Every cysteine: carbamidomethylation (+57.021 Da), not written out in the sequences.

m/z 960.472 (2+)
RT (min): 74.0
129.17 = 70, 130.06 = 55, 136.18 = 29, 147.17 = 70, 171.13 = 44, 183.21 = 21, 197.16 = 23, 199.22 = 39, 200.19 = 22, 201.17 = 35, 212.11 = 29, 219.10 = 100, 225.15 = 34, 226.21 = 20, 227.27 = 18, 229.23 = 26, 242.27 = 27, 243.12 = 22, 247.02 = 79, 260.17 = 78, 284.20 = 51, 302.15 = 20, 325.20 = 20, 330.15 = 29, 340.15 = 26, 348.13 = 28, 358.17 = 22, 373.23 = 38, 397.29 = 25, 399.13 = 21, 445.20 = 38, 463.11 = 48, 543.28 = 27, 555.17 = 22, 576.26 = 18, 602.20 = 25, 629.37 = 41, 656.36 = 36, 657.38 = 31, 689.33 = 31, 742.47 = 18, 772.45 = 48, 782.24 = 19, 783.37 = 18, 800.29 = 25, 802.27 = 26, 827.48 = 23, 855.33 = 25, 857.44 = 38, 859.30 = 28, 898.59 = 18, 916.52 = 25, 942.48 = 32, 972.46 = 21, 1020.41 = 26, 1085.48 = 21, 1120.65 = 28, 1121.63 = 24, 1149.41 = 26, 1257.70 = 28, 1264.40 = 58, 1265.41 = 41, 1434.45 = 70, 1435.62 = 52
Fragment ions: 147.17 = y(1) +K | 260.17 = y(2) +L | 373.23 = y(3) +L | 543.28 = y(5) +GL | 656.36 = y(6) +L | 1120.65 = y(10) | 1257.70 = y(11) +H | 629.37 = y(11)(2+) | 247.02 = b(2) +DM | 348.13 = b(3) +T | 463.11 = b(4) +D | 576.26 = b(5) +I | 800.29 = b(7) +SH | 857.44 = b(8) +G | 1020.41 = b(9) +Y | 1149.41 = b(10) +E | 1264.40 = b(11) +D | 689.33 = b(12)(2+) +L | 1434.45 = b(13) +G | 330.15 = b(3)-H2O | 782.24 = b(7)-H2O | 219.10 = a(2) | 1121.63 = y(10) isotope | 1265.41 = b(11) isotope | 1435.62 = b(13) isotope
Plausible peptides:
1. DMTDISHGYEDLGLLLK | 99%
Mods: none | Calculated mass: 1918.9346 Da | Bond coverage: 15 of 16 | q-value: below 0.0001 | Protein match: Dystonin (DST, Q03001) | Order taken from the database: D1-M2

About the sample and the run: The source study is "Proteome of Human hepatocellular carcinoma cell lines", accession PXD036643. Sampled organism(s): Homo sapiens. Sample conditions: run type: fraction series; strain: HCCLM3; material: cultured cells; health: hepatocellular carcinoma; medium: DMEM with 10% fetal bovine serum; extract: whole-cell lysate tryptic peptides, high-pH reversed-phase fractionated; fraction: 4. Protein cleavage by trypsin. How were the spectra acquired? On Q Exactive HF, using HCD. Fragment tolerance: 0.5 m/z.